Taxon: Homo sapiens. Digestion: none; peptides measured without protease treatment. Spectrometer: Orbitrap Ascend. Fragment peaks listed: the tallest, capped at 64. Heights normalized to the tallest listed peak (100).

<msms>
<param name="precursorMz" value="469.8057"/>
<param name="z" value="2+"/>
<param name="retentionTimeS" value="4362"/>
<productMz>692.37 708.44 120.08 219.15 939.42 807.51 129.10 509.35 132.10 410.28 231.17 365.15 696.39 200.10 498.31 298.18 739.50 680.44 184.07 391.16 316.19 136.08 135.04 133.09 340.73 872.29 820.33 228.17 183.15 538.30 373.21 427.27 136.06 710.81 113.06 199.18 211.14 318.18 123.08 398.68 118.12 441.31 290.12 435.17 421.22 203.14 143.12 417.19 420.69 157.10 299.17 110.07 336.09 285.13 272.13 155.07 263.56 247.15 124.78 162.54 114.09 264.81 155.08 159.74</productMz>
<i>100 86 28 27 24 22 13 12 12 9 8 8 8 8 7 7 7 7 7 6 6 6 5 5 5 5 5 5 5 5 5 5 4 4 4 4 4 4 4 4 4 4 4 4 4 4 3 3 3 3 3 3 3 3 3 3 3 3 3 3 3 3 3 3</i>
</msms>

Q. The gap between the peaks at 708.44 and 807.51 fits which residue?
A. The gap amounts to 99.07; the matching residue is valine (V) at residue mass 99.07.

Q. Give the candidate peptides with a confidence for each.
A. AQVKAPLVL (very high)

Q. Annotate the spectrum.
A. 708.44 b7, 807.51 b8, 132.10 y1, 410.28 internal KAPL, 231.17 y2, 200.10 b2, 498.31 b5, 298.18 b6(2+), 739.50 y7, 427.27 b4, 441.31 y4, 299.17 b3, 114.09 y1-H2O

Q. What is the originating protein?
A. Parkinson disease protein 7 (PARK7, Q99497), residues 179 to 187.

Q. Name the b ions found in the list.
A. b2, b3, b4, b5, b6, b7 and b8.

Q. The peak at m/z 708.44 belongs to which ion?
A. The peak at m/z 708.44 is b7: the first 7 residues (AQVKAPL), charge 1+.